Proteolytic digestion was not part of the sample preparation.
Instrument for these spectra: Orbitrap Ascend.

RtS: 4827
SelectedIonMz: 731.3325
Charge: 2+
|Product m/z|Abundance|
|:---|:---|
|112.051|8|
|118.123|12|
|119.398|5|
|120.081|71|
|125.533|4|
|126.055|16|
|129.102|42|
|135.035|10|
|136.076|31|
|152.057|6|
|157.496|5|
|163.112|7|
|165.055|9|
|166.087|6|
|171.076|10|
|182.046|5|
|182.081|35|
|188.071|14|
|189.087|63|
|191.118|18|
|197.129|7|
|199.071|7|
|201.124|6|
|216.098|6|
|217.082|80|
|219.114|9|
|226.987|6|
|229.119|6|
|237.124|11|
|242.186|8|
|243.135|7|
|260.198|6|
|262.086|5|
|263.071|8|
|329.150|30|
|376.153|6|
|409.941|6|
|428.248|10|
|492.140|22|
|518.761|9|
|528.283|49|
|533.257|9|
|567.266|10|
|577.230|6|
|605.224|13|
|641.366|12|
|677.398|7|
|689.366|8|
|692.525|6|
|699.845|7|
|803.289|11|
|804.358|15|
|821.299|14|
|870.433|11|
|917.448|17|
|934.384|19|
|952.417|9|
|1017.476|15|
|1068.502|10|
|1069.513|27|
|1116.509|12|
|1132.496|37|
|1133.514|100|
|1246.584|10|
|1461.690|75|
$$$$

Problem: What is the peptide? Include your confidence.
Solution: SEIDM[+15.9949]NDIKAFY (0.99)

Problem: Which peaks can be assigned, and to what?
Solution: 120.081: F immonium | 136.076: Y immonium | 182.081: y1 | 189.087: a2 | 191.118: internal AF-CO | 199.071: b2-H2O | 201.124: internal ID-CO | 217.082: b2 | 219.114: internal AF | 229.119: internal ID | 242.186: internal IK | 243.135: internal EI | 262.086: internal M[+15.9949]N | 263.071: internal DM[+15.9949] | 329.150: y2 | 376.153: internal IDM[+15.9949] | 428.248: internal DIKA | 492.140: internal DM[+15.9949]ND | 528.283: y4 | 567.266: b10++ | 641.366: y5 | 803.289: b7-H2O | 821.299: b7 | 870.433: y7 | 934.384: b8 | 1017.476: y8 | 1068.502: y9-CH4SO | 1069.513: b10-CH4SO | 1132.496: y9 | 1133.514: b10

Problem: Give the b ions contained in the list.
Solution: b2, b7, b8 and b10.